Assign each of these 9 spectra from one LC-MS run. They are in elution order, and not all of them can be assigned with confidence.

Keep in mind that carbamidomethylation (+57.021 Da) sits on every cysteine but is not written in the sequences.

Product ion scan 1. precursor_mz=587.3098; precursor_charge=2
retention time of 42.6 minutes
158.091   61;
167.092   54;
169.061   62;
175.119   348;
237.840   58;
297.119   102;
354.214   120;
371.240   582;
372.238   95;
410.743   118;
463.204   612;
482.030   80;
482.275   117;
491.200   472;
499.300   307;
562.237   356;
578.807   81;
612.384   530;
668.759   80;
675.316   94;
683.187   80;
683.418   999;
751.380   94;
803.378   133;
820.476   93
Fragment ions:
y(1) 175.119
y(3) 371.240
y(4) 499.300
y(5) 612.384
y(6) 683.418
y(7) 820.476
y(7)++ 410.743
b(2) 169.061
b(3) 297.119
b(5) 491.200
b(6) 562.237
b(7) 675.316
b(8) 803.378
y(1)-NH3 158.091
y(3)-NH3 354.214
y(4)-NH3 482.275
a(5) 463.204
Assignment: (-17.03)-QGQGHALQPVR (very strong, 99%)
Modified residues: cyclisation to pyroglutamate on the N-terminus | Intensity explained: 89%

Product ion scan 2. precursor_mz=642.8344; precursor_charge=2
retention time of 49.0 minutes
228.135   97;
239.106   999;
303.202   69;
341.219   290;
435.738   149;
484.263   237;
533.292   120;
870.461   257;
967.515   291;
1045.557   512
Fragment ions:
y(3) 303.202
y(9) 870.461
y(9)++ 435.738
y(10) 967.515
y(10)++ 484.263
Assignment: YGPPPPANSTGVK (strong, 90%)
Modified residues: none | Intensity explained: 33%

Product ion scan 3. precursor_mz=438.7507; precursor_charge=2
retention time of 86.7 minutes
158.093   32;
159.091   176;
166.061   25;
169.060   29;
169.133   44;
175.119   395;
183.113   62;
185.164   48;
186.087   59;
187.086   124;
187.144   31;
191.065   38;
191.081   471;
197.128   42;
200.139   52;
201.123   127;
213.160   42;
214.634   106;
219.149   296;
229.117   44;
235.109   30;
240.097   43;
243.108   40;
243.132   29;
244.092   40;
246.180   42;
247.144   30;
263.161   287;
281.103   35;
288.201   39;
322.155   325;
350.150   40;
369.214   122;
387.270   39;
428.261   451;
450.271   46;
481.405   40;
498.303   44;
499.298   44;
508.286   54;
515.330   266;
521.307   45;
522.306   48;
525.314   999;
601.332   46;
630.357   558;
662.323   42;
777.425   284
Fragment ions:
y(1) 175.119
y(3) 387.270
y(4) 515.330
y(5) 630.357
y(6) 777.425
b(2) 247.144
y(1)-NH3 158.093
y(4)-NH3 498.303
a(2) 219.149
Assignment: VFDQLVR (very strong, 99%)
Modified residues: none | Intensity explained: 31%

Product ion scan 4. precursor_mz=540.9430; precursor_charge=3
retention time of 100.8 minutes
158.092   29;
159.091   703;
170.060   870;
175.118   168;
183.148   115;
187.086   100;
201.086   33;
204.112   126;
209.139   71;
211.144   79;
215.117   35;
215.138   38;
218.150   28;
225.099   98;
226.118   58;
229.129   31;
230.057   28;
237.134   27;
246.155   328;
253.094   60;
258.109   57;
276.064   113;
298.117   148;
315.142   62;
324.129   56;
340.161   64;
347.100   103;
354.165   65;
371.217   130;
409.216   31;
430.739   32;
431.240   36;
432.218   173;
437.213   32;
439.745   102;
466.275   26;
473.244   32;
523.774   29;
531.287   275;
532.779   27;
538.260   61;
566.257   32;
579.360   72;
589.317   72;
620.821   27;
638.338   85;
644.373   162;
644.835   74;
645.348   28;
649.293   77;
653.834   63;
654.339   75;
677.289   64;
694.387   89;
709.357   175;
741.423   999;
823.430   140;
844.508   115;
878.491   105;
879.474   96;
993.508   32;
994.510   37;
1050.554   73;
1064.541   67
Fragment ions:
y(1) 175.118
y(2) 246.155
y(4) 432.218
y(5) 531.287
y(6) 644.373
y(7) 741.423
y(7)++ 371.217
y(8) 878.491
y(8)++ 439.745
y(9) 993.508
y(10) 1064.541
y(10)++ 532.779
y(11)++ 589.317
y(12)++ 653.834
b(2) 315.142
y(1)-NH3 158.092
y(2)-NH3 229.129
y(8)-H2O++ 430.739
y(10)-H2O++ 523.774
y(12)-H2O++ 644.835
y(13)-NH3++ 709.357
b(2)-NH3 298.117
PL-CO internal 183.148
EA internal 201.086
PL internal 211.144
DH-CO internal 225.099
DH internal 253.094
QE internal 258.109
ADH internal 324.129
LADH internal 437.213
imm. W 159.091
y(12)++ isotope 654.339
y(9) isotope 994.510
Assignment: WQELADHPLVGEAR (very strong, 99%)
Modified residues: none | Intensity explained: 62%

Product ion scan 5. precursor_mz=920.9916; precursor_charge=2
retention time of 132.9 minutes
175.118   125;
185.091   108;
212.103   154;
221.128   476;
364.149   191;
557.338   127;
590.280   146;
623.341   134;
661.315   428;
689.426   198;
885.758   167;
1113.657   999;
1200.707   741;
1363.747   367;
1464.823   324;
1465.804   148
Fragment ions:
y(1) 175.118
y(6) 689.426
y(10) 1113.657
y(10)++ 557.338
y(11) 1200.707
y(12) 1363.747
y(13) 1464.823
a(2) 221.128
SP internal 185.091
Assignment: TFQTYSPIVDSLSVKR (strong, 90%)
Modified residues: none | Intensity explained: 72%

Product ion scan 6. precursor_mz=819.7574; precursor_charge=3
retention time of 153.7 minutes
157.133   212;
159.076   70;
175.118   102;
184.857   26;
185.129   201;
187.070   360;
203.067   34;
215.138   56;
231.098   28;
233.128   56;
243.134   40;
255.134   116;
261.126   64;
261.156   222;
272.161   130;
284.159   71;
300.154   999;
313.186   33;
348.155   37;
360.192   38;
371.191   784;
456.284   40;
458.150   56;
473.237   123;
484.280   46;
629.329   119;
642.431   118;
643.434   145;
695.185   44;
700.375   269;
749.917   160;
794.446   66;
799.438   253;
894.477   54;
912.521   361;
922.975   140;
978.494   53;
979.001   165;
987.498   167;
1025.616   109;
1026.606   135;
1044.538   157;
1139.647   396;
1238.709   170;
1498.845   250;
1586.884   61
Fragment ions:
y(2) 261.156
y(4) 473.237
y(5) 629.329
y(6) 700.375
y(7) 799.438
y(8) 912.521
y(9) 1025.616
y(10) 1139.647
y(11) 1238.709
y(13) 1498.845
y(13)++ 749.917
y(16)++ 894.477
y(17)++ 922.975
y(18)++ 987.498
b(2) 187.070
b(3) 300.154
b(4) 371.191
b(5) 484.280
y(18)-H2O++ 978.494
y(18)-NH3++ 979.001
a(2) 159.076
a(3) 272.161
AL-CO internal 157.133
AL internal 185.129
SD internal 203.067
IE-CO internal 215.138
IE internal 243.134
SPY internal 348.155
PYV internal 360.192
Assignment: DALAIEGSDSPYVNILVARPDNK (very strong, 99%)
Modified residues: none | Intensity explained: 82%

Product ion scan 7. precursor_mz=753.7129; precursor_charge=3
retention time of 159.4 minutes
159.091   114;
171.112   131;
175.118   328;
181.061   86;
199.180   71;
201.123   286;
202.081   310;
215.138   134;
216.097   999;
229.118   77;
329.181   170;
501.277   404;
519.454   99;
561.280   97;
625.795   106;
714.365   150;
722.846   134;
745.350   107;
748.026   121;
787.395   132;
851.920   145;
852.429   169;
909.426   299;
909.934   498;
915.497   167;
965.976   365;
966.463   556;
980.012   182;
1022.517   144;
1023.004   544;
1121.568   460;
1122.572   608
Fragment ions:
y(1) 175.118
y(14)++ 787.395
y(15)++ 851.920
y(16)++ 909.426
y(17)++ 965.976
y(18)++ 1022.517
b(2) 216.097
b(3) 329.181
y(15)++ isotope 852.429
y(16)++ isotope 909.934
Assignment: SQLLDEFGLAGEEPEEALRR (strong, 90%)
Modified residues: none | Intensity explained: 40%

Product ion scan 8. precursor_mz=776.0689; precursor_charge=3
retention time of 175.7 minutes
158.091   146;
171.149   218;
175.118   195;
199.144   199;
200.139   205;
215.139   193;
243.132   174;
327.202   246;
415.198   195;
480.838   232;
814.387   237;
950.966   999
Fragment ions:
y(1) 175.118
y(16)++ 950.966
b(2) 199.144
b(3) 327.202
y(1)-NH3 158.091
a(2) 171.149
Assignment: VVQVGDEVEVQVLDIDEERR (weak, 60%); or another sequence or form (weak, 40%)

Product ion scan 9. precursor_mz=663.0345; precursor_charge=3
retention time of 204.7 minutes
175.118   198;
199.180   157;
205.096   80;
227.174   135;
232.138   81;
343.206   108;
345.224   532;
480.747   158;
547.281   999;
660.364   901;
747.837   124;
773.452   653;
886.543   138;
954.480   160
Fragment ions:
y(1) 175.118
y(2) 232.138
y(3) 345.224
y(5) 547.281
y(6) 660.364
y(7) 773.452
y(8) 886.543
b(2) 227.174
b(9) 954.480
a(2) 199.180
GF internal 205.096
Assignment: ILAQDLENGFLLLSDLGR (very strong, 99%)
Modified residues: none | Intensity explained: 91%

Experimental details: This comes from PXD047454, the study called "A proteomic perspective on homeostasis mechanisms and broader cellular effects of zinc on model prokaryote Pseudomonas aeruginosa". The sample was taken from Pseudomonas aeruginosa PAO1. Sample conditions: material: cells; medium: M9 minimal medium; time: 16 h (mid-log phase). The proteins underwent trypsin digestion. Spectra were acquired on Q Exactive.